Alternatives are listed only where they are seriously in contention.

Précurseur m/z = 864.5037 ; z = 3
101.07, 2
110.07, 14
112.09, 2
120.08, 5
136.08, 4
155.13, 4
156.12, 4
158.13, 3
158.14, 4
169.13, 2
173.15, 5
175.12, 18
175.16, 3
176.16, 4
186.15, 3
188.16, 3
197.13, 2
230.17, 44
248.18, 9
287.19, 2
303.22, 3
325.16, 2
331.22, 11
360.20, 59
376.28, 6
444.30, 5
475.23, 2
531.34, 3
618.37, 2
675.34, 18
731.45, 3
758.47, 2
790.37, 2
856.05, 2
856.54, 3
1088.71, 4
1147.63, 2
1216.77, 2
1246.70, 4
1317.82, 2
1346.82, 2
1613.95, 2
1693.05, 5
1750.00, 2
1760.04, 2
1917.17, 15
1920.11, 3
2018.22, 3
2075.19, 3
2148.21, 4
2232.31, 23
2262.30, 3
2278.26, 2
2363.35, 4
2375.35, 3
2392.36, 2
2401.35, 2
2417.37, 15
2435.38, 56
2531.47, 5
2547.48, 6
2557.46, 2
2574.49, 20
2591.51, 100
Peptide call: (tmt)-TISSLK(tmt)QEVK(tmt)DTVDGQR
How sure: very strong, 99%
Elemental formula: C103[13C]12H198N27[15N]3O36 | Monoisotopic mass: 2590.4899 Da | Precursor error: -0.2 ppm | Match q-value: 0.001 | Protein's organism: Homo sapiens | Stretches of unproven order: G15-Q16
Ions assigned: 101.07 [imm Q]; 112.09 [imm R-NH3]; 175.12 [y1]; 230.17 [tag ion]; 303.22 [a1]; 331.22 [b1]; 360.20 [y3]; 444.30 [b2]; 475.23 [y4]; 531.34 [b3]; 618.37 [b4]; 675.34 [y6]; 731.45 [b5]; 790.37 [y7]; 1088.71 [b6]; 1147.63 [y8]; 1216.77 [b7]; 1246.70 [y9]; 1917.17 [b11]; 2018.22 [b12]; 2148.21 [y15]; 2232.31 [b14]; 2591.51 [precursor]

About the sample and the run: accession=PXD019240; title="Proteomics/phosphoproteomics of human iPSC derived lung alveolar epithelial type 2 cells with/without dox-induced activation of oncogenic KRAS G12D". Origin (species): Homo sapiens. Experimental condition: strain: iPSC line with NKX2-1 GFP and SFTPC tdTomato reporters; material: iPSC-derived alveolar epithelial type 2 cells; genotype: doxycycline-inducible KRAS G12D in AAVS1; extract: whole proteome; tmt mix: doxycycline vs vehicle. Proteins were proteolysed with trypsin. Note that the instrument was Q Exactive HF-X. Peaks come from MaxQuant's processed lists, in which most multiply charged fragments are given as 1+.